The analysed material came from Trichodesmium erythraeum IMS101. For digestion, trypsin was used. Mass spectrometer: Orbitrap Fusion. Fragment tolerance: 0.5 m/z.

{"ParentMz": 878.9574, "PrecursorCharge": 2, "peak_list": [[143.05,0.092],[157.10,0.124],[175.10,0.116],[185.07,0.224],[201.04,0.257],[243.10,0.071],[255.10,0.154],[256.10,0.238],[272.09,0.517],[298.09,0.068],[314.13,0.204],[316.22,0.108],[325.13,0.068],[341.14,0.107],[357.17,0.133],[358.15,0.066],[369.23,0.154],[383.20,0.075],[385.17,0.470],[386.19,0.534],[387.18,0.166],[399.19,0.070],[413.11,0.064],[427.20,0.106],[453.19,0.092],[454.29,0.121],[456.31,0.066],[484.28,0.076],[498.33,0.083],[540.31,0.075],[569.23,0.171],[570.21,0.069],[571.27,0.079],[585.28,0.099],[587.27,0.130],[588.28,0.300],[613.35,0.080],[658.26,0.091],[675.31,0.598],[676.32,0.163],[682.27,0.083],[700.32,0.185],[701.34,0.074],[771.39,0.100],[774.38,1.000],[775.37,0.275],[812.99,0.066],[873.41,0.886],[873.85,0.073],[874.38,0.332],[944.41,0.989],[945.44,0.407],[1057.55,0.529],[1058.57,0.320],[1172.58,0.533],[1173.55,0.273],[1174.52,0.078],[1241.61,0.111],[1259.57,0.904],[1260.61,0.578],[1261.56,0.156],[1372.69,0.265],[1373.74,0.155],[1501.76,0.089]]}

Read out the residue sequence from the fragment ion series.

Precursor m/z = 878.9574, charge = 2+, neutral mass = 1755.900 Da.

The y-ion series, read from the C-terminus, with a start of 19.018 (water plus a proton):
y1 175.10: +156.08 = R
y2 272.09: +96.99 = P
y3 386.19: +114.10 = N
y5 588.28: +202.09 = tentatively A + M, or D + S, or T + T, order unknown
y6 675.31: +87.03 = S
y7 774.38: +99.07 = V
y8 873.41: +99.03 = V
y9 944.41: +71.00 = A
y10 1057.55: +113.14 = L/I
y11 1172.58: +115.03 = D
y12 1259.57: +86.99 = S
y13 1372.69: +113.12 = L/I
y14 1501.76: +129.07 = E
Between the last y ion and the whole peptide (MH+): 255.15 = tentatively R + V, order unknown

Reading the b ions from the N-terminus, with a proton (1.007) as the start:
b2 185.07: +184.06 = tentatively A + L/I, or P + S, order unknown
b3 256.10: +71.03 = A
b4 385.17: +129.07 = E
b5 498.33: +113.16 = L/I
b6 585.28: +86.95 = S
b7 700.32: +115.04 = D

Sequence with mass gaps: [gap 184.06]AELSDLAVVS[gap 202.09]NPR. L is written for L/I.

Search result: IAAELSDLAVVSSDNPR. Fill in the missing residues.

184.06 = IA (calculated 184.121)
202.09 = SD (calculated 202.059)
The peptide's calculated mass is 1755.900 Da.

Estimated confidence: high, 99%
Annotation: 175.10 is y(1), 272.09 is y(2), 386.19 is y(3), 588.28 is y(5), 675.31 is y(6), 774.38 is y(7), 873.41 is y(8), 944.41 is y(9), 1057.55 is y(10), 1172.58 is y(11), 587.27 is y(11)(2+), 1259.57 is y(12), 1372.69 is y(13), 1501.76 is y(14), 185.07 is b(2), 256.10 is b(3), 385.17 is b(4), 498.33 is b(5), 585.28 is b(6), 700.32 is b(7), 255.10 is y(2)-NH3, 369.23 is y(3)-NH3, 484.28 is y(4)-NH3, 571.27 is y(5)-NH3, 658.26 is y(6)-NH3, 1241.61 is y(12)-H2O, 682.27 is b(7)-H2O, 357.17 is a(4), 157.10 is a(2) or y(1)-H2O, 387.18 is y(3) M+1, 676.32 is y(6) M+1, 701.34 is b(7) M+1, 775.37 is y(7) M+1, 945.44 is y(9) M+1, 1058.57 is y(10) M+1, 1173.55 is y(11) M+1, 1260.61 is y(12) M+1, 1373.74 is y(13) M+1